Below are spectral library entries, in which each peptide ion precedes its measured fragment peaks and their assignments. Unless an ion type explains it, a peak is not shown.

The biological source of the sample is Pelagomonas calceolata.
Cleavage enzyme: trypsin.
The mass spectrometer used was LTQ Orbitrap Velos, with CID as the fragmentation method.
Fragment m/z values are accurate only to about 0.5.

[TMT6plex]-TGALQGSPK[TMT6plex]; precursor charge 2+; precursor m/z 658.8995
473.38: 100 = y2
617.39: 62 = y4
459.29: 55 = b3
572.42: 50 = b4
700.48: 46 = b5
844.52: 36 = b7
728.43: 29 = y5-NH3
745.50: 22 = y5
431.29: 22 = a3
858.58: 20 = y6
376.27: 20 = y1
474.35: 19 = y2 isotope
757.51: 17 = b6
544.42: 17 = a4
618.41: 17 = y4 isotope
845.51: 17 = b7 isotope
701.51: 17 = b5 isotope
573.40: 17 = b4 isotope
388.25: 16 = b2
986.64: 16 = y8
331.23: 15 = b1
560.40: 15 = y3
460.26: 13 = b3 isotope
816.53: 13 = a7
729.46: 12 = y5-NH3 isotope
859.60: 11 = y6 isotope
987.61: 11 = y8 isotope
672.51: 10 = a5
727.48: 9 = y5-H2O
746.58: 8 = y5 isotope
929.63: 8 = y7
826.54: 8 = b7-H2O
599.44: 7 = y4-H2O
Confidence: almost certain

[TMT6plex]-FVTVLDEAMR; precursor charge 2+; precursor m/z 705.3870
506.31: 100 = y4
904.69: 90 = b6
377.23: 63 = y3 or b1
1033.68: 50 = y9 or b7
905.66: 39 = b6 isotope
934.62: 35 = y8
676.49: 33 = b4
476.36: 25 = b2
507.29: 21 = y4 isotope
577.39: 21 = b3
789.66: 19 = b5
1104.71: 17 = b8
935.59: 14 = y8 isotope
677.54: 14 = b4 isotope
833.61: 13 = y7
488.28: 12 = y4-H2O
349.25: 12 = a1
734.45: 11 = y6
448.33: 10 = a2
658.51: 10 = b4-H2O
790.61: 10 = b5 isotope
477.30: 10 = b2 isotope
621.29: 9 = y5
578.39: 8 = b3 isotope
559.36: 7 = b3-H2O
1105.78: 7 = b8 isotope
1235.83: 7 = b9
289.12: 6 = y2-NH3
717.51: 6 = y6-NH3
1236.96: 5 = b9 isotope
834.54: 5 = y7 isotope
659.55: 4 = b4-H2O isotope
360.24: 4 = y3-NH3
Confidence: almost certain

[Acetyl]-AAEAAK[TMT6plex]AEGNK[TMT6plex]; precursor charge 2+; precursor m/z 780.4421
624.13: 100 = y8++
747.52: 61 = y5
547.41: 58 = y3
1013.65: 42 = b8
813.51: 40 = b6
884.60: 28 = b7
724.29: 26 = y10++
676.46: 25 = y4
688.67: 23 = y9++
376.30: 21 = y1
748.45: 21 = y5 isotope
1014.64: 18 = b8 isotope
1184.67: 18 = b10
814.55: 17 = b6 isotope
552.90: 15 = y6++
548.32: 14 = y3 isotope
1185.68: 13 = b10 isotope
1104.72: 13 = y6
1175.87: 11 = y7
885.78: 9 = b7 isotope
677.45: 8 = y4 isotope
658.41: 8 = y4-H2O
1070.62: 7 = b9
490.57: 6 = y2
314.12: 6 = b3
1105.76: 6 = y6 isotope
985.62: 5 = a8
730.44: 5 = y5-NH3
530.42: 5 = y3-NH3
385.18: 5 = b4
1176.93: 4 = y7 isotope
1246.89: 4 = y8
Confidence: almost certain

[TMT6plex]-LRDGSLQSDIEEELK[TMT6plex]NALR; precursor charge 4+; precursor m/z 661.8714
601.59: 100 = b9++ or y8++
722.73: 59 = y10++ or b11++
824.44: 54 = b18+++
830.06: 42 = y5
830.97: 25 = y5 isotope
786.77: 23 = b12++
472.88: 21 = y4
851.66: 14 = b13++
537.05: 14 = y7++
780.31: 12 = y11++ or b17-H2O+++
823.43: 10 = y12++
500.32: 8 = b7++
Confidence: almost certain

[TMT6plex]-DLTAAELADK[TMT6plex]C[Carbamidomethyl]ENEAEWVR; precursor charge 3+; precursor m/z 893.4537
775.70: 100 = y10++
1111.03: 32 = y17++
1110.18: 27 = b16++
1129.67: 25 = b9
830.58: 22 = b6
1130.61: 16 = b9 isotope
1010.25: 14 = b14++
925.24: 11 = y13++
701.36: 9 = b5
630.39: 9 = b4
345.17: 9 = b1
460.26: 9 = y3
903.50: 8 = y7
660.38: 8 = y5
1252.66: 8 = b18++
831.56: 7 = b6 isotope
945.74: 7 = b13++
943.60: 7 = b7
559.33: 7 = b3
1014.63: 7 = b8
1060.73: 6 = y16++
458.25: 6 = b2
1203.07: 5 = b17++
1032.50: 5 = y8
1192.55: 4 = y9
1045.60: 4 = b15++
868.72: 4 = y12++
1033.40: 3 = y8 isotope
Confidence: almost certain